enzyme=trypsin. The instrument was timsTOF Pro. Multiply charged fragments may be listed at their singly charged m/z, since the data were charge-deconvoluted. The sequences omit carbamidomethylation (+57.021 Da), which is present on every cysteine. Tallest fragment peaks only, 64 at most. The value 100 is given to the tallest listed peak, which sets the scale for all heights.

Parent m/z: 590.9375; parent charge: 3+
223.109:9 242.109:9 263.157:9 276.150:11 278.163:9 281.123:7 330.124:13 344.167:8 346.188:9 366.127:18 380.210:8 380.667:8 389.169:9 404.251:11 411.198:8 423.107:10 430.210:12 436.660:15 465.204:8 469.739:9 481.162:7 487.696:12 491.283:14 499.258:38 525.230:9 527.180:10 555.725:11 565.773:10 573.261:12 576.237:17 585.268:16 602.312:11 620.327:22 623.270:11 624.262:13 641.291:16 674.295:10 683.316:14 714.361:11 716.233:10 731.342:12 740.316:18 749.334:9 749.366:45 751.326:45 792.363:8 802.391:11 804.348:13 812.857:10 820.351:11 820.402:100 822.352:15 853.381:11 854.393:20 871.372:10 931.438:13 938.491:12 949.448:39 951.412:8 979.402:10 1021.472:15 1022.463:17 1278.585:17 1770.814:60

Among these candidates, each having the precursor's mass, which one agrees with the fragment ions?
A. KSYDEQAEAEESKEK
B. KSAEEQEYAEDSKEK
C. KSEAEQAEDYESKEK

Option A, KSYDEQAEAEESKEK.

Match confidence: 99%
Annotation: int. SYD 366.127 | y3 404.251 | y4 491.283 | y10-18(2+) 565.773 | b10(2+) 576.237 | parent-17(3+) 585.268 | y5-18 602.312 | y5 620.327 | b5 623.270 | y6-18 731.342 | y6 749.366 | b6 751.326 | y7-18 802.391 | b7-18 804.348 | b14(2+) 812.857 | y7 820.402 | b7 822.352 | y8-18 931.438 | y8 949.448 | b8 951.412 | parent 1770.814